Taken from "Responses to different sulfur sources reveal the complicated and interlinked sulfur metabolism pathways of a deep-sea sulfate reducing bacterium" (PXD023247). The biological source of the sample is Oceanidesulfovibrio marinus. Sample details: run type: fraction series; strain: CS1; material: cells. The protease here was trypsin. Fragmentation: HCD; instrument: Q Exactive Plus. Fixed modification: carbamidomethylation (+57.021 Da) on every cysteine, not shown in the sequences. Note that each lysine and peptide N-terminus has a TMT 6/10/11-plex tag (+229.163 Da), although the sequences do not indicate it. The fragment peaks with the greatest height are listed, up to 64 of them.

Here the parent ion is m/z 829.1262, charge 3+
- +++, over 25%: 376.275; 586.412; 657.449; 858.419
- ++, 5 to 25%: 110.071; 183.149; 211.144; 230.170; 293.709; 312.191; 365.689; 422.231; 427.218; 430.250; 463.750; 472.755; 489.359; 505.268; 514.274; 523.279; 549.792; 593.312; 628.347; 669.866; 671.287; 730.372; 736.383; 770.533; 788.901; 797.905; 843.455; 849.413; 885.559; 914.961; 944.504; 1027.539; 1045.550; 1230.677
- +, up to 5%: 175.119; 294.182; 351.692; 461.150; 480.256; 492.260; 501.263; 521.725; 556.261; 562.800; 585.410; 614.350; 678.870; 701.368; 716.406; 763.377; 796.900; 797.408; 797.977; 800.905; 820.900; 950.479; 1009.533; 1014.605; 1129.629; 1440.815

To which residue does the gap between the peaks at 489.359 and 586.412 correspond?
Observed 97.053, residue mass 97.053, matched to proline (P).

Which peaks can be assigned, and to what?
y3: 586.41
y4: 657.45
b13^2: 858.42
y1: 376.28
b4^2: 365.69
PLTDED internal: 671.29
b4: 730.37
b7: 1045.55
b7-H2O^2: 514.27
b6-H2O^2: 463.75
y3^2: 293.71
b5: 843.46
y5: 770.53
b7-H2O: 1027.54
cleaved tag: 230.17
b6: 944.50
b7^2: 523.28
b6^2: 472.76
b11^2: 736.38
b9^2: 628.35
PL-CO internal: 183.15
b5^2: 422.23
y2: 489.36
b3: 593.31
PLTD internal: 427.22
y6: 885.56
b2: 430.25
y9: 1230.68
b14^2: 914.96
PL internal: 211.14
H immonium: 110.07
b13-H2O^2: 849.41
TPL internal: 312.19
b10-H2O^2: 669.87
b12^2: 800.91
y11: 1440.82
y8: 1129.63
PLTDE internal: 556.26
y7: 1014.61
b8-H2O^2: 562.80
TPL-H2O internal: 294.18
b15^2: 950.48
b10^2: 678.87
TDED internal: 461.15

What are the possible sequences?
#1 AEYHLTTPLTDEDIAPLK 99%